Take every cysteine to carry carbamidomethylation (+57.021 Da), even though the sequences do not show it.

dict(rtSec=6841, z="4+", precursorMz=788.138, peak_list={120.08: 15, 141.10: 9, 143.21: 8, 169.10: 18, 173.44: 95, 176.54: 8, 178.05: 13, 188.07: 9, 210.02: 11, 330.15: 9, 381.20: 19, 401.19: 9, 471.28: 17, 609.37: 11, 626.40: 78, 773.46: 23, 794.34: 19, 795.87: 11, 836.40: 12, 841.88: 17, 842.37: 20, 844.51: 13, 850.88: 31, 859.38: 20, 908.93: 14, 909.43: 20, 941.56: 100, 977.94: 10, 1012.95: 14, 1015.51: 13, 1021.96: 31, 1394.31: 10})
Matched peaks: 626.40 is y_5; 773.46 is y_6 +F; 844.51 is y_7 +A; 941.56 is y_8 +P; 471.28 is y_8^2; 859.38 is b_17^2; 908.93 is b_18^2 +V; 609.37 is y_5-NH3; 794.34 is b_16-NH3^2; 850.88 is b_17-NH3^2; 141.10 is int. PA-CO; 169.10 is int. PA; 120.08 is imm F; 909.43 is b_18^2 M+1
Possible peptides:
  QGCHSAGPNVSGDHISLVSSSMPAFPILQR - low
Observed mass: 3148.523 Da

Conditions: The sample derives from Mus musculus. Immunoprecipitation of SLX/SLXL1 from mouse testis lysate followed by mass spectrometry. Testes from wild type, Slx knockout, Slxl1 knockout and double knockout males were compared to identify interacting proteins. Testis lysate IP with SLX/SLXL1 antibody on protein A Dynabeads, on-bead trypsin digestion, C18 desalting, nano LC (C18 50 cm, 180 min gradient), Orbitrap Fusion, data-dependent CID. Digest: trypsin. The data were collected using HCD fragmentation.